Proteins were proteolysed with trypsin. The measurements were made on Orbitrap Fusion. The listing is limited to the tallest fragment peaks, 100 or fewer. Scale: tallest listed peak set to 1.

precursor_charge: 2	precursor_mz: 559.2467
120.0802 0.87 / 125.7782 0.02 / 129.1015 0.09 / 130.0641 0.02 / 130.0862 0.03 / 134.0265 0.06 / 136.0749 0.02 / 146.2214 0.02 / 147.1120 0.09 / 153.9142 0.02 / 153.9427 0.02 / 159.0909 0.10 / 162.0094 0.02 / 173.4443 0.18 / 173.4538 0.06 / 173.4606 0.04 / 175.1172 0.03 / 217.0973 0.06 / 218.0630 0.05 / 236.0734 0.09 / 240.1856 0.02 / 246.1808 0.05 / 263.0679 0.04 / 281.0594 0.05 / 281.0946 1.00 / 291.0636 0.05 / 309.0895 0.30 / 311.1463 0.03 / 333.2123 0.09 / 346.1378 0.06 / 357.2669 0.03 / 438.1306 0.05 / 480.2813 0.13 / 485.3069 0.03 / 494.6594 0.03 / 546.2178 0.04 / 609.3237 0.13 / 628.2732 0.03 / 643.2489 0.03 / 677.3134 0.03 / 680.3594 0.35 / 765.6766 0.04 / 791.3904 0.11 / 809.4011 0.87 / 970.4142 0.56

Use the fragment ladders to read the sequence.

For precursor m/z 559.2467 and charge 2+: neutral mass 1116.479 Da.

y fragments, read from the C-terminus, starting with one water and one proton (19.018):
y1 147.1120: +128.0942 = K
y2 246.1808: +99.0688 = V
y3 333.2123: +87.0315 = S
y4 480.2813: +147.0690 = F
y5 609.3237: +129.0424 = E
y6 680.3594: +71.0357 = A
y7 809.4011: +129.0417 = E
y8 970.4142: +161.0131 = C(+58.01)
End of the y ladder to MH+: 147.07 = F

b-ion series, N-terminus onward, starting at 1.007 (a proton):
b2 309.0895: +308.0822 = maybe C(+58.01) + F; order not shown
b3 438.1306: +129.0411 = E

Peptide matched to the spectrum: FC[Carboxymethyl]EAEFSVK, computed mass 1116.480 Da.

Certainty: 99%
Fragment ions: 147.1120 -> y1+; 246.1808 -> y2+; 333.2123 -> y3+; 480.2813 -> y4+; 609.3237 -> y5+; 680.3594 -> y6+; 809.4011 -> y7+; 970.4142 -> y8+; 309.0895 -> b2+; 438.1306 -> b3+; 129.1015 -> y1-H2O+; 130.0862 -> y1-NH3+; 791.3904 -> y7-H2O+; 281.0946 -> a2+; 263.0679 -> internal-C[Carboxymethyl]E-CO; 291.0636 -> internal-C[Carboxymethyl]E; 120.0802 -> imm. F